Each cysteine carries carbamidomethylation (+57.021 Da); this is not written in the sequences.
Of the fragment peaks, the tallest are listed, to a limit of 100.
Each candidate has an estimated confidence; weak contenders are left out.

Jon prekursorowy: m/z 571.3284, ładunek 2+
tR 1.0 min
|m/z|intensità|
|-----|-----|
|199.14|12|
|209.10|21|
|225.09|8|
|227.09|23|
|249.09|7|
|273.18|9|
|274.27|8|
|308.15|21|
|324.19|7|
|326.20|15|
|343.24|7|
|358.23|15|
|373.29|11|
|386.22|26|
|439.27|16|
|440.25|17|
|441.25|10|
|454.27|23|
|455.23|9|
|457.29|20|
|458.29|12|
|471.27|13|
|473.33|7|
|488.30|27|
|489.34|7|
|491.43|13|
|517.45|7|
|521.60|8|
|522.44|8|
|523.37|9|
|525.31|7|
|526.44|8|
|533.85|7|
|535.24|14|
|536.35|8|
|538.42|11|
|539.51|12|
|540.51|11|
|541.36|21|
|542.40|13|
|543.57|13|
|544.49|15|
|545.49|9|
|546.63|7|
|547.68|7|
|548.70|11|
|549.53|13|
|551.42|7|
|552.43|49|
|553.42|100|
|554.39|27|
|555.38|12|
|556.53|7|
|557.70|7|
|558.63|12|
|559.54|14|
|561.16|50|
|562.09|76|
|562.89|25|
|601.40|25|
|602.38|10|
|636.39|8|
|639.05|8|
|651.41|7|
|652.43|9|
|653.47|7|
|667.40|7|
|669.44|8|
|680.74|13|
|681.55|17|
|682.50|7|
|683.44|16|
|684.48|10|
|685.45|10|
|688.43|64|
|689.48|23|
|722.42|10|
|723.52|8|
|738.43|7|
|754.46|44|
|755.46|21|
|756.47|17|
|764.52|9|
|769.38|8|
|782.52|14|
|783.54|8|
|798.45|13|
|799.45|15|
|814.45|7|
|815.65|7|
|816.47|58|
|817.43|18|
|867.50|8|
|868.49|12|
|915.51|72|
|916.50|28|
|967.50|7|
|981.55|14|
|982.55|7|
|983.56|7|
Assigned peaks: y3 at 373.29, y4 at 488.30, y5 at 601.40, y6 at 688.43, y7 at 816.47, y8 at 915.51, b2 at 227.09, b3 at 326.20, b4 at 454.27, b5 at 541.36, b7 at 769.38, b8 at 868.49, b9 at 967.50, y4-NH3 at 471.27, y7-H2O at 798.45, y7-NH3 at 799.45, b2-H2O at 209.10, b3-H2O at 308.15, b6-H2O at 636.39, a2 at 199.14, p-H2O(2+) at 562.09, b4 M+1 at 455.23, y4 M+1 at 489.34, y5 M+1 at 602.38, y6 M+1 at 689.48, y7 M+1 at 817.43, y8 M+1 at 916.50
Best match: [+26.0157]-VTVQSLDVVR
Estimated confidence: 80%
Other candidates: another sequence or form (confidence 20%)
Precursor neutral mass: 1140.642 Da

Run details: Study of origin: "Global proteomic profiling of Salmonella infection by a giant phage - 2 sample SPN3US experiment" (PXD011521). Digestion was done with trypsin. The measurements were made on LTQ Orbitrap Velos. Expect fragment mass errors of up to 0.5 m/z.